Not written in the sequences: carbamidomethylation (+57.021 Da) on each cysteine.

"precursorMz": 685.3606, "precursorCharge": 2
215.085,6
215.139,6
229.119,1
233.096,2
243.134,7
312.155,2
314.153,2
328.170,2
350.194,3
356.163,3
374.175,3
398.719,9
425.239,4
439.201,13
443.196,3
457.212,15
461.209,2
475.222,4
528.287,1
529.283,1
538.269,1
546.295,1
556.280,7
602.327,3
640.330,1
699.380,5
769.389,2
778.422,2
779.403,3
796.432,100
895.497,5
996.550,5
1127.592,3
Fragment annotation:
215.085 → internal MT-18
215.139 → a2
233.096 → internal MT
243.134 → b2
350.194 → y7^2
356.163 → b3-18
374.175 → b3
398.719 → y8^2
457.212 → b4-18
475.222 → b4
556.280 → b5-18
602.327 → y6
699.380 → y7
778.422 → y8-18
779.403 → y8-17
796.432 → y8
895.497 → y9
996.550 → y10
1127.592 → y11
Putative IDs:
#1 EIMTVPPPSVSGR (99%)
Modified residues: none; Calculated monoisotopic mass: 1368.7071 Da; Precursor error: -0.4 ppm; Intensity explained: 84%; Source protein: TraB domain-containing protein (TRABD, Q9H4I3); Residues: 316-328; Order taken from the database: E1-I2, P8-R13

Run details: Sample source (organism): Homo sapiens. Note that fragmentation was by HCD.